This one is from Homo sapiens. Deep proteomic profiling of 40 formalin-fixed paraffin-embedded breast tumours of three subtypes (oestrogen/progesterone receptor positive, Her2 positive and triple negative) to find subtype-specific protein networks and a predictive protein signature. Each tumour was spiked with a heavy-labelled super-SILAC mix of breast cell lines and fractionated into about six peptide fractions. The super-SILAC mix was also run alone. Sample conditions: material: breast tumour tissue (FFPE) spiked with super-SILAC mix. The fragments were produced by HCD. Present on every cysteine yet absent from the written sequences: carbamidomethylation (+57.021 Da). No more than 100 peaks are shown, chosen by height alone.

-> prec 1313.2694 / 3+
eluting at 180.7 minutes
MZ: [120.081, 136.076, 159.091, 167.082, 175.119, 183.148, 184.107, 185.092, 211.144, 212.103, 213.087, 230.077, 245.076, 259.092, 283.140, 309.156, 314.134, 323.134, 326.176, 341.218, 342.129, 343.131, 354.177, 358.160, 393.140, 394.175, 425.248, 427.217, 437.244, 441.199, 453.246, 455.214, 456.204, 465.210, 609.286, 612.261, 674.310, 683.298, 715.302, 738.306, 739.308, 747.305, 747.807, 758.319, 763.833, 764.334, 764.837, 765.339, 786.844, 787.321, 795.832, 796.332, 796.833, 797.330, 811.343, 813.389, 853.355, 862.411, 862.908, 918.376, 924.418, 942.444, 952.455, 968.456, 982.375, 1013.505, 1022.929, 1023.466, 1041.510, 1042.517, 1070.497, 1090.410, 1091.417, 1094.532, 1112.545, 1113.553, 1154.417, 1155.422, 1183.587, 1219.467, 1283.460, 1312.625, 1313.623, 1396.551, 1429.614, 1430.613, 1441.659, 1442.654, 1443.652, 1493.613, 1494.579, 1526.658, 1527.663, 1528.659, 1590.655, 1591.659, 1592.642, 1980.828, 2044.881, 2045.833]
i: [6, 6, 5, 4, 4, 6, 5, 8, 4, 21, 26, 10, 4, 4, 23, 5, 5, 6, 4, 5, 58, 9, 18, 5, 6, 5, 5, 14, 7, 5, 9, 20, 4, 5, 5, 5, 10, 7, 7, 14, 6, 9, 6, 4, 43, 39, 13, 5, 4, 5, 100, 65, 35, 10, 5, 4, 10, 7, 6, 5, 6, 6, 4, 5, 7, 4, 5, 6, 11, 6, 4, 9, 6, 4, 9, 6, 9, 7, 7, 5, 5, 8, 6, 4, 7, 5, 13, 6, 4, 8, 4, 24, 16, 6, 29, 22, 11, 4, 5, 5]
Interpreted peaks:
738.306  y6
982.375  y8
1154.417  y10
1283.460  y11
1396.551  y12
1493.613  y13
747.305  y13++
1590.655  y14
795.832  y14++
2044.881  y18
1022.929  y18++
341.218  b4
813.389  b8
942.444  b9
1041.510  b10
1112.545  b11
1183.587  b12
1441.659  b14
259.092  y2-H2O
674.310  y6-CH4SO
918.376  y8-CH4SO
1219.467  y11-CH4SO
715.302  y13-CH4SO++
1526.658  y14-CH4SO
763.833  y14-CH4SO++
787.321  y14-NH3++
924.418  b9-H2O
1094.532  b11-H2O
283.140  int(PNA)
342.129  int(PDE)
354.177  int(PNAA)
358.160  int(IDE)
441.199  int(VPDE)
453.246  int(PNAAV)
455.214  int(PDEI)
609.286  int(PPLEGD)
343.131  int(PDE) isotope
739.308  y6 isotope
747.807  y13++ isotope
764.334  y14-CH4SO++ isotope
764.837  y14-CH4SO++ 2nd isotope
765.339  y14-CH4SO++ 3rd isotope
796.332  y14++ isotope
796.833  y14++ 2nd isotope
797.330  y14++ 3rd isotope
1042.517  b10 isotope
1113.553  b11 isotope
1155.422  y10 isotope
1442.654  b14 isotope
1443.652  b14 2nd isotope
1527.663  y14-CH4SO isotope
1528.659  y14-CH4SO 2nd isotope
1591.659  y14 isotope
Interpretation: LGLGIDEDEVAAEEPNAAVPDEIPPLEGDEDASRM(+15.99)EE
Posterior probability: 0.90
Mods: oxidation on M35
Chemical formula: C164H257N41O69S
Theoretical neutral mass: 3936.7582 Da
Share of listed intensity explained: 71%
Protein's organism: Homo sapiens
Measured neutral mass: 3936.786 Da
Residues the ladder does not order: L1-G4, I5-D8, P15-V19, P20-I23, G28-D29, E30-D31, A32-E37